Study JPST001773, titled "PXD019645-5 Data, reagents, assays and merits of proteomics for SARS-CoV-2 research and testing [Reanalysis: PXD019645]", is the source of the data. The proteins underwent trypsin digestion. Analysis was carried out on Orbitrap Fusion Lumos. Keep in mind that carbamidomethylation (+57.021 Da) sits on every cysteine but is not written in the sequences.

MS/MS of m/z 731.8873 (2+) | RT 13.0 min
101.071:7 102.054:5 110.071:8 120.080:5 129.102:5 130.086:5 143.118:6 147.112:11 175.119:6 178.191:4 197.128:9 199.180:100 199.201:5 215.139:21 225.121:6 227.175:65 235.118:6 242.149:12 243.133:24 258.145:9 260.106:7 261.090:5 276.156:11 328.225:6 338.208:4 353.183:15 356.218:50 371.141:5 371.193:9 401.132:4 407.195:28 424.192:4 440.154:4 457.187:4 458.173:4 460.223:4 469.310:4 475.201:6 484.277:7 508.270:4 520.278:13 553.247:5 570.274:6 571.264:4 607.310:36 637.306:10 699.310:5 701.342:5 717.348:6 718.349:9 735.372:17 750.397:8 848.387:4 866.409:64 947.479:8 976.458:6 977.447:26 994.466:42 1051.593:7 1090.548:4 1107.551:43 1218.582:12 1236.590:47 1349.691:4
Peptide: ILELQMQSIMEK
Posterior probability: 99%
Mods: none; Theoretical neutral mass: 1461.7571 Da; Precursor error: +2.0 ppm; Matched intensity: 83%; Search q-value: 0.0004; Measured neutral mass: 1461.760 Da; Residues whose order the peaks leave open: none
Peaks accounted for: 147.112 = y1; 276.156 = y2; 407.195 = y3; 520.278 = y4; 607.310 = y5; 735.372 = y6; 866.409 = y7; 994.466 = y8; 1107.551 = y9; 1236.590 = y10; 1349.691 = y11; 227.175 = b2; 356.218 = b3; 129.102 = y1-H2O; 130.086 = y1-NH3; 258.145 = y2-H2O; 717.348 = y6-H2O; 718.349 = y6-NH3; 848.387 = y7-H2O; 976.458 = y8-H2O; 977.447 = y8-NH3; 1218.582 = y10-H2O; 338.208 = b3-H2O; 199.180 = a2; 328.225 = a3; 215.139 = LE-CO internal; 225.121 = LE-H2O internal; 242.149 = LQ internal; 243.133 = LE internal; 260.106 = QM internal; 261.090 = ME internal; 353.183 = ELQ-H2O internal; 371.193 = ELQ internal; 460.223 = MQSI internal; 484.277 = LELQ internal; 101.071 = immonium Q; 102.054 = immonium E